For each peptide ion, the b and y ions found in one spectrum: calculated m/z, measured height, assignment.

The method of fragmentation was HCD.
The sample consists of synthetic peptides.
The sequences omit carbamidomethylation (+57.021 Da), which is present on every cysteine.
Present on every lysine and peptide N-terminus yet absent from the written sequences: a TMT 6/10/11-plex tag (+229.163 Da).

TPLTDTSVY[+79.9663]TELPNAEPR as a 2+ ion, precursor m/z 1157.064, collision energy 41
175.119 230 y_1
272.172 999 y_2
331.218 559 b_1
401.214 30 y_3
472.251 70 y_4
541.355 110 b_3
642.402 40 b_4
683.347 290 y_6
757.429 160 b_5
796.431 210 y_7
858.477 40 b_6
925.474 40 y_8
945.509 50 b_7
1026.521 80 y_9
1044.578 30 b_8
1269.551 40 y_10
1455.652 20 y_12
1556.699 30 y_13

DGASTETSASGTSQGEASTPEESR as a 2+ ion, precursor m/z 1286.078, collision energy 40
175.119 330 y_1
262.151 769 y_2
345.197 999 b_1
391.194 340 y_3
402.219 410 b_2
473.256 539 b_3
520.236 40 y_4
560.288 420 b_4
617.289 769 y_5
661.335 310 b_5
718.337 170 y_6
790.378 589 b_6
805.369 200 y_7
876.406 420 y_8
891.426 300 b_7
978.458 270 b_8
1005.448 70 y_9
1049.495 170 b_9
1062.470 250 y_10
1136.527 130 b_10
1190.528 60 y_11
1193.548 80 b_11
1277.560 290 y_12
1294.596 90 b_12
1378.608 70 y_13
1381.628 40 b_13
1435.630 110 y_14
1509.687 40 b_14
1522.662 140 y_15
1593.699 90 y_16
1680.731 50 y_17
1695.751 40 b_16
1781.778 70 y_18
1910.821 20 y_19

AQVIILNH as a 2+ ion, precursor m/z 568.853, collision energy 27
156.077 999 y_1
270.120 519 y_2
383.204 260 y_3
429.266 40 b_2
496.288 90 y_4
528.334 140 b_3
609.372 40 y_5
641.418 509 b_4
754.502 629 b_5
867.586 559 b_6
981.629 629 b_7

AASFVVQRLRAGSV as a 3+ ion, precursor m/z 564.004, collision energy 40
118.086 111 y_1
205.118 111 y_2
301.207 166 b_1
372.244 111 b_2
459.276 555 b_3
489.278 55 y_5
493.299 55 y_9^2
544.824 111 b_8^2
601.366 55 b_9^2
602.362 194 y_6
606.345 999 b_4
659.883 28 y_12^2
695.402 55 y_13^2
705.413 472 b_5
804.482 83 b_6

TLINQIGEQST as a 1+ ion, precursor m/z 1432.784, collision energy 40
331.218 999 b_1
444.302 949 b_2
557.386 390 b_3
671.429 420 b_4
799.488 170 b_5
912.572 20 b_6
969.593 20 b_7

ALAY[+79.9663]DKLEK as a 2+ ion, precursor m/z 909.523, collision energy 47
301.207 999 b_1
376.276 410 y_1
414.291 579 b_2
485.328 340 b_3
488.334 100 y_4^2
505.318 180 y_2
618.402 150 y_3
728.358 70 b_4
843.385 180 b_5
975.660 80 y_4
1090.687 20 y_5